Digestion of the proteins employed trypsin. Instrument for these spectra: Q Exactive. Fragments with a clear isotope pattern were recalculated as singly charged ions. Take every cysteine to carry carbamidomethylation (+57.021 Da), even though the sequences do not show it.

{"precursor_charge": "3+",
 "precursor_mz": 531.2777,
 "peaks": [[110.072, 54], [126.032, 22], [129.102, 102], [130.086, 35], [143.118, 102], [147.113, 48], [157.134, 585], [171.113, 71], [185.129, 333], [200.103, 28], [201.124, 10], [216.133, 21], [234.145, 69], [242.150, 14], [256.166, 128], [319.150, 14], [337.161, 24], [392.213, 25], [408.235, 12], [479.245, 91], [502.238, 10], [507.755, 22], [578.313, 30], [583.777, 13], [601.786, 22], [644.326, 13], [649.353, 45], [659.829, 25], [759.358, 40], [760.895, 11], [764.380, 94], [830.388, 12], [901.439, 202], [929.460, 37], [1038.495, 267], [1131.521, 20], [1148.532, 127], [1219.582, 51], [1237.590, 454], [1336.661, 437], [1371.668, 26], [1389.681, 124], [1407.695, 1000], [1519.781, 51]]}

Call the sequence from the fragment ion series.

The precursor sits at m/z 531.2777 with charge 3+, so the neutral mass is 1590.811 Da.

y series | from C-terminus | start H2O + H+ (19.018):
y1 147.113: +128.095 = K
y2 234.145: +87.032 = S
y4 392.213: +158.068 = a mass that would fit A + S, or G + T
y5 479.245: +87.032 = S
y6 578.313: +99.068 = V
y7 649.353: +71.040 = A
y8 764.380: +115.027 = D
y9 901.439: +137.059 = H
y10 1038.495: +137.056 = H
y12 1237.590: +199.095 = a mass that would fit A + Q
y13 1336.661: +99.071 = V
y14 1407.695: +71.034 = A
Taking the last y ion from MH+ leaves 184.12 = a mass that would fit A + L/I

b ladder, read from the N-terminal end, beginning with a proton (1.007):
b2 185.129: +184.122 = a mass that would fit A + L/I
b3 256.166: +71.037 = A

That gives <gap 184.122>AV<gap 199.095>HHDAVS<gap 158.068>SK; these steps do not settle the rest.

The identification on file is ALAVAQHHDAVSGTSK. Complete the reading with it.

184.122 = AL (calculated 184.121)
199.095 = AQ (calculated 199.096)
158.068 = GT (calculated 158.069)
Whole peptide: calculated 1590.811 Da, measured 1590.811.

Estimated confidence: secure, 99%
Fragment matches: 110.072 = Imm-H | 129.102 = y1-H2O | 130.086 = y1-NH3 | 143.118 = AV-CO internal | 147.113 = y1 | 157.134 = a2 | 171.113 = AV internal | 185.129 = b2 | 200.103 = AQ internal | 216.133 = y2-H2O | 234.145 = y2 | 242.150 = AVA internal | 256.166 = b3 | 337.161 = AQH internal | 392.213 = y4 | 479.245 = y5 | 507.755 = b10++ | 578.313 = y6 | 583.777 = y11++ | 649.353 = y7 | 659.829 = y13-H2O++ | 760.895 = y15++ | 764.380 = y8 | 901.439 = y9 | 1038.495 = y10 | 1148.532 = y11-H2O | 1219.582 = y12-H2O | 1237.590 = y12 | 1336.661 = y13 | 1389.681 = y14-H2O | 1407.695 = y14